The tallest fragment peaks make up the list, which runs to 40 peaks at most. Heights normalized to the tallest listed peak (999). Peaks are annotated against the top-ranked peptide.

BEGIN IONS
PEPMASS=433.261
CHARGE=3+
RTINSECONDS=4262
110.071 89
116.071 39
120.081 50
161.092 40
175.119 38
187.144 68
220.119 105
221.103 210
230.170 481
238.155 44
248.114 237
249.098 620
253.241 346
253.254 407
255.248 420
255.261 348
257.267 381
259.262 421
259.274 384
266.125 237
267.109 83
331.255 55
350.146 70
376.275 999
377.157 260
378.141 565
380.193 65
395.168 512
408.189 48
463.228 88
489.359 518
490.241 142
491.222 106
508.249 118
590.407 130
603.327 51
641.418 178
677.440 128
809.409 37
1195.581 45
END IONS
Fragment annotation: 376.275 is y1 +K(+229.16), 489.359 is y2 +L, 590.407 is y3 +T, 677.440 is y4 +S, 266.125 is b2 +QH, 395.168 is b3 +E, 508.249 is b4 +I, 809.409 is b7 +IST, 248.114 is b2-18, 249.098 is b2-17, 377.157 is b3-18, 378.141 is b3-17, 490.241 is b4-18, 491.222 is b4-17, 603.327 is b5-18, 267.109 is internal HE, 380.193 is internal HEI, 110.071 is Imm-H, 230.170 is cleaved tag
Suggested sequence: QHEIISTLK(+229.16) [secure, 99%]
PTMs: a TMT 6/10/11-plex tag on K9 | Calculated monoisotopic mass: 1296.7604 Da | Intensity explained: 59% | Bond coverage: 7 of 8 | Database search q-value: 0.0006 | Precursor neutral mass: 1296.761 Da | Order not shown by the fragments: Q1-H2

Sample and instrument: The sample material stems from Mytilus galloprovincialis. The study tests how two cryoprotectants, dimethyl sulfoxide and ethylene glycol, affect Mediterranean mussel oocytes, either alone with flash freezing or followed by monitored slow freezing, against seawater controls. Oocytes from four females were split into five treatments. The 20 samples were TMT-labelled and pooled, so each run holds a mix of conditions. For digestion, trypsin was used. The experiment used LTQ Orbitrap Elite as its mass spectrometer.